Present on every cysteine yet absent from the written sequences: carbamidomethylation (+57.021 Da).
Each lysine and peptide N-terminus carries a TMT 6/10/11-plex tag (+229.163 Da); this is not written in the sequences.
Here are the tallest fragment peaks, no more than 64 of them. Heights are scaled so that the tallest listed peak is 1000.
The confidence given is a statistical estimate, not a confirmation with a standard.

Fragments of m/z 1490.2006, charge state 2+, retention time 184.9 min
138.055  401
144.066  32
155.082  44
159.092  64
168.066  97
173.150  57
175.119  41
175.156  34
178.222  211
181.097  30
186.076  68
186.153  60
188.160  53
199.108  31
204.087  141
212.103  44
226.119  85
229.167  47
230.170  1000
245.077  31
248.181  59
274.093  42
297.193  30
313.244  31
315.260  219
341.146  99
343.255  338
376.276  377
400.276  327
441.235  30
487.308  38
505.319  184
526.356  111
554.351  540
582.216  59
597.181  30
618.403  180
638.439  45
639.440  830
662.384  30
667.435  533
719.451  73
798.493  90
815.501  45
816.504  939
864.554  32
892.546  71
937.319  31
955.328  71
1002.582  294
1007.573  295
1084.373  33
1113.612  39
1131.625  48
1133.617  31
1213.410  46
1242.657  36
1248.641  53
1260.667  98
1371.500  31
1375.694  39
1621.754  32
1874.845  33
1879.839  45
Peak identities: {"y1+ +K": 376.276, "y2+ +E": 505.319, "y3+ +L": 618.403, "y4+ +T": 719.451, "y5+ +P": 816.504, "y6+ +W": 1002.582, "y7+ +E": 1131.625, "y8+ +E": 1260.667, "y9+ +D": 1375.694, "b1+ +L": 343.255, "b2+ +G": 400.276, "b4+ +PG": 554.351, "b5+ +L": 667.435, "b7+ +PQ": 892.546, "b8+ +D": 1007.573, "y2-H2O+": 487.308, "y5-H2O+": 798.493, "y7-H2O+": 1113.612, "y8-H2O+": 1242.657, "y14-H3PO4+": 1874.845, "b10-H3PO4+": 1133.617, "b11-H3PO4+": 1248.641, "b14-H3PO4+": 1621.754, "b16-H3PO4+": 1879.839, "a1+": 315.260, "a4+": 526.356, "a5+": 639.440, "a7+": 864.554, "GP internal": 155.082, "PT-H2O internal": 181.097, "PT internal": 199.108, "GPG internal": 212.103, "PQ internal": 226.119, "DE internal": 245.077, "PQD internal": 341.146, "PTLE internal": 441.235, "W immonium": 159.092, "intact tag": 230.170}
Sequences that fit: {"LGPGLPQDGS(+79.97)DEEDEEWPTLEK": 0.99}
PTMs: phosphorylation on S10 | Theoretical neutral mass: 2978.3840 Da | Precursor error: +0.9 ppm | Bonds covered: 15 of 21 | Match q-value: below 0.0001 | Protein match: Bystin (Bysl, O54825) | Neutral mass: 2978.387 Da | Residues the ladder does not order: P3-G4, P6-Q7, G9-E13

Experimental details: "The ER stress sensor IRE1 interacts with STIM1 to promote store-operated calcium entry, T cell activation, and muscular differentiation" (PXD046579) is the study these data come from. The sample comes from Mus musculus. Conditions of this sample: strain: mouse embryonic fibroblasts; material: cells; medium: 25 mM glucose medium; extract: Fe-NTA phosphopeptide enrichment; mixed genotypes: IRE1 knockout and IRE1 knockout with IRE1-HA re-expression. Cleaved with trypsin. The mass spectrometer used was Orbitrap Fusion Lumos, with HCD as the fragmentation method.